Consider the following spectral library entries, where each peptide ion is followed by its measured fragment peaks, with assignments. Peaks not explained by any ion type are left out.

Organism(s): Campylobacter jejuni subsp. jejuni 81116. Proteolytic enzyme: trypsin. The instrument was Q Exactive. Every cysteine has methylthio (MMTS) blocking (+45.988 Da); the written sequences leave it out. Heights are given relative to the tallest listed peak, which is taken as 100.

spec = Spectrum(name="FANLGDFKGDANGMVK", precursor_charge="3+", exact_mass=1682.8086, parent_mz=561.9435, peaks=[(104.053, 4, "imm(M)"), (120.081, 100, "imm(F)"), (129.101, 35, "y1-H2O"), (147.110, 19, "y1"), (191.118, 14, "a2"), (219.112, 8, "b2"), (246.181, 4, "y2"), (266.131, 3, "y5-NH3^2"), (276.172, 2, "internal-FK"), (333.156, 4, "b3"), (533.771, 2, "y10^2"), (548.284, 2, "y5"), (619.311, 6, "y6"), (768.877, 3, "y15^2"), (791.373, 13, "y8"), (919.460, 5, "y9"), (1238.593, 2, "y12")])
Probability correct: 0.99